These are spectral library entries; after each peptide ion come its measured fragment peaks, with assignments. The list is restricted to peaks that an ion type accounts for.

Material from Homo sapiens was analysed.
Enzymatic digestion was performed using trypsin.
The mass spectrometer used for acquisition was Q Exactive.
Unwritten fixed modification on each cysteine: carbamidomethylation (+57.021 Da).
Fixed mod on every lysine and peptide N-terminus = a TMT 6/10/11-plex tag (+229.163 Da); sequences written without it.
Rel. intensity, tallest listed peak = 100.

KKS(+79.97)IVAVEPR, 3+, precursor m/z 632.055
112.087 7 R-17 immonium
158.092 6 y1-17
175.118 29 y1
230.169 32 tag ion
254.160 6 y2-18
255.144 16 y2-17
272.171 100 y2
507.357 11 b3-98^2
563.898 8 b4-98^2
571.319 5 y5
587.427 4 b1
599.395 20 prec-98^3
613.432 14 b5-98^2
648.951 22 b6-98^2
698.485 9 b7-98^2
763.004 14 b8-98^2
P(correct): 99%